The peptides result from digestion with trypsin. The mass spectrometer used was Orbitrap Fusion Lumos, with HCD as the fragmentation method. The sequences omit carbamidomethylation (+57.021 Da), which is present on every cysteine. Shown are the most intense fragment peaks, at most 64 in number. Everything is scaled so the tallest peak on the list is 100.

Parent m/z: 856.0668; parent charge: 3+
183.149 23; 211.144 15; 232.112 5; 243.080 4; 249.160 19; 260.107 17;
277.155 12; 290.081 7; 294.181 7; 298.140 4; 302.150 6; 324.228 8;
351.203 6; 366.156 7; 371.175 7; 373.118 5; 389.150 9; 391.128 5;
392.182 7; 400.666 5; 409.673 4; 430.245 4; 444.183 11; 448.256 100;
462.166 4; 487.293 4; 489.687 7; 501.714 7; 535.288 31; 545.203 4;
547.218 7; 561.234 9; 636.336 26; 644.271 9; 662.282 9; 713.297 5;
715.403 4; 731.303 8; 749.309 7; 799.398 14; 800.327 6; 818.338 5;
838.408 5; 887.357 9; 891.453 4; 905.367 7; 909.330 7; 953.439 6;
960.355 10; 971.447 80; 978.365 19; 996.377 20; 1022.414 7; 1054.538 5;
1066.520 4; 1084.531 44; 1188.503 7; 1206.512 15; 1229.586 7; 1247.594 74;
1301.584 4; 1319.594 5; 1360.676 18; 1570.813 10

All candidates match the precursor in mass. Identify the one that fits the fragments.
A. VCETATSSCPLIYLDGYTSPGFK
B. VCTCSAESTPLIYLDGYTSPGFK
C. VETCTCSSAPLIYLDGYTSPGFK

The answer is A, VCETATSSCPLIYLDGYTSPGFK.

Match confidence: 0.99
Peak labels: 183.149 internal PL-CO, 211.144 internal PL, 232.112 a2, 260.107 b2, 277.155 y2-NH3, 290.081 internal CE, 294.181 y2, 302.150 internal PGF, 324.228 internal PLI, 351.203 y3, 371.175 internal CPL, 373.118 internal CET-H2O, 389.150 b3, 391.128 internal CET, 392.182 internal YLD, 430.245 y4-H2O, 448.256 y4, 462.166 internal CETA, 487.293 internal PLIY, 535.288 y5, 561.234 b5, 636.336 y6, 644.271 b6-H2O, 662.282 b6, 715.403 internal PLIYLD, 731.303 b7-H2O, 749.309 b7, 799.398 y7, 818.338 b8-H2O, 838.408 y8-H2O, 953.439 y9-H2O, 971.447 y9, 978.365 b9-H2O, 996.377 b9, 1066.520 y10-H2O, 1084.531 y10, 1188.503 b11-H2O, 1206.512 b11, 1229.586 y11-H2O, 1247.594 y11, 1301.584 b12-H2O, 1319.594 b12, 1360.676 y12, 1570.813 y14